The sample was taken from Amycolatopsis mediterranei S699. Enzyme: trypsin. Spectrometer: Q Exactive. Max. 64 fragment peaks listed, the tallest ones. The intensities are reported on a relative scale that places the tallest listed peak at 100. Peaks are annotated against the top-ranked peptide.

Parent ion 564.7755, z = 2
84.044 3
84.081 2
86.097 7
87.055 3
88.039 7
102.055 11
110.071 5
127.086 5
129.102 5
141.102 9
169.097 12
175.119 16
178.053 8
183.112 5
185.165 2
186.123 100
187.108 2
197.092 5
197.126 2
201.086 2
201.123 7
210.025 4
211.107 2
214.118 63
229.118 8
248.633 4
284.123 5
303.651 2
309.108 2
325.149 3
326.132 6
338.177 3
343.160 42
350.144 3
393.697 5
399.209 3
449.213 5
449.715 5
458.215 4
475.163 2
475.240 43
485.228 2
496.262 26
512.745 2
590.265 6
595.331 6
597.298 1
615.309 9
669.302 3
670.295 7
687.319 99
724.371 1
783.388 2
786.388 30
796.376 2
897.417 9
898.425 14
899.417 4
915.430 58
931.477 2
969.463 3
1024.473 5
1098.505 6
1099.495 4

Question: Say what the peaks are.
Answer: 84.044 [imm(E-H2O)], 87.055 [a1], 88.039 [imm(D)], 102.055 [imm(E)], 110.071 [imm(H)], 175.119 [y1], 186.123 [a2], 197.092 [b2-NH3], 197.126 [int VP], 201.123 [int VE-CO], 211.107 [int VE-H2O], 214.118 [b2], 229.118 [int VE], 325.149 [b3-H2O], 326.132 [b3-NH3], 338.177 [y2], 343.160 [b3], 350.144 [int PDH], 393.697 [y6++], 449.213 [y7-H2O++], 449.715 [y7-H2O++ isotope], 458.215 [y7++], 475.240 [y3], 590.265 [y4], 669.302 [y5-H2O], 670.295 [y5-NH3], 687.319 [y5], 786.388 [y6], 897.417 [y7-H2O], 915.430 [y7]

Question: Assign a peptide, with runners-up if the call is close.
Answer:
1. NVEVPDHYR (prob. 99%)

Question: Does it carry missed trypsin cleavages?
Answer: None.

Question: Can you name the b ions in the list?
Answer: b2 and b3.

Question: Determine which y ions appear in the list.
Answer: y1, y2, y3, y4, y5, y6 and y7.

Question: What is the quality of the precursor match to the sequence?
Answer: Calculation gives m/z 564.7753, hence an error of +0.4 ppm.